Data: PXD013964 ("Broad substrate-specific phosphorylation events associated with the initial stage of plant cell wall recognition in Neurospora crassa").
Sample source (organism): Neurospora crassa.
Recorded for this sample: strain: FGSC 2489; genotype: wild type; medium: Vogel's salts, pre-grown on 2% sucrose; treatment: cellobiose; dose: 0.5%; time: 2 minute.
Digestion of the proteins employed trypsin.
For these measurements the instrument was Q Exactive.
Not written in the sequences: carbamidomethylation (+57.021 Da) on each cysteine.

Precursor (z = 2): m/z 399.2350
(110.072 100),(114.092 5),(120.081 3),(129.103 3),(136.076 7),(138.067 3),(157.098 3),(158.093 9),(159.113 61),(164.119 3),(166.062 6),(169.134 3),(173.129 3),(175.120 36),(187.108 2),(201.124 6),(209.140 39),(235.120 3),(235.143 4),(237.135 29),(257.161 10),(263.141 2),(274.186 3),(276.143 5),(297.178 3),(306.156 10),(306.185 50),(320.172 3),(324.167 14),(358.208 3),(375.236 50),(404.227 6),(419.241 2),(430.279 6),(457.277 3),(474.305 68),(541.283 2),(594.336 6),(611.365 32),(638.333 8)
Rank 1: SVHVTVR - 0.99
Formula: C34H60N12O10
Theoretical neutral mass: 796.4555 Da
Error: -0.1 ppm
Share of listed intensity explained: 87%
Cleavages seen: 5 of 6
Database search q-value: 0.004
Protein's organism: Neurospora crassa
Termini: one end was not made by the enzyme
Peak annotations: 175.12: y1, 274.19: y2, 375.24: y3, 474.31: y4, 611.37: y5, 306.19: y5^2, 187.11: b2, 324.17: b3, 158.09: y1-17, 257.16: y2-17, 358.21: y3-17, 457.28: y4-17, 594.34: y5-17, 297.18: y5-18^2, 306.16: b3-18, 159.11: a2, 173.13: internal VT-28, 201.12: internal VT, 209.14: internal VH-28, 237.14: internal VH, 110.07: immonium H